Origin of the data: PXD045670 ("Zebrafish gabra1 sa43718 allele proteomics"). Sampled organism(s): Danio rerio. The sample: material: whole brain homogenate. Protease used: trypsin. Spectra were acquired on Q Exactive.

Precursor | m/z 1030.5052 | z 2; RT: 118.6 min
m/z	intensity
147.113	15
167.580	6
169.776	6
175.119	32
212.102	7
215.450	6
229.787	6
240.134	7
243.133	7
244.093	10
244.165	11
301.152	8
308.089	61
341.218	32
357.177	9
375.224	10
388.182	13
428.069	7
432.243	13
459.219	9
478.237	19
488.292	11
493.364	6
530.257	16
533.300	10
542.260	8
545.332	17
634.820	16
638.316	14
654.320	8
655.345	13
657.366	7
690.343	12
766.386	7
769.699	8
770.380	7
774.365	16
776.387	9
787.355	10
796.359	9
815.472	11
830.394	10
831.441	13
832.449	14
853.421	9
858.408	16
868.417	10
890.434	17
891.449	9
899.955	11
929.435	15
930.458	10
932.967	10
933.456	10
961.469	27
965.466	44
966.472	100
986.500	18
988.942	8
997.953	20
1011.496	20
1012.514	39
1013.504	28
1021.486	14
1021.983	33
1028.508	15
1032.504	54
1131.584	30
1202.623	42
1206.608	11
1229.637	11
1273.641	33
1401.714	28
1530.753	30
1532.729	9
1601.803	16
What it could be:
#1 SKGDAAEQAAVAANNESSIAR | 0.99
Elemental formula: C82H138N28O34; Calculated mass: 2058.9930 Da; Precursor mass error: +1.4 ppm; Explained intensity: 38%; Cleavages seen: 13 of 20; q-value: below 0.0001; Source protein: Junctophilin (jph2, A4QNV2); Organism: Danio rerio; Observed mass: 2058.996 Da
Fragment assignments:
- 175.12: y1
- 533.30: y5
- 776.39: y7
- 890.43: y8
- 961.47: y9
- 1032.50: y10
- 1131.58: y11
- 1202.62: y12
- 1273.64: y13
- 1401.71: y14
- 1530.75: y15
- 1601.80: y16
- 388.18: b4
- 459.22: b5
- 530.26: b6
- 787.36: b8
- 858.41: b9
- 929.44: b10
- 1028.51: b11
- 1021.49: prec-18^2
- 1021.98: prec-17^2
- 244.09: int. GDA
- 301.15: int. KGD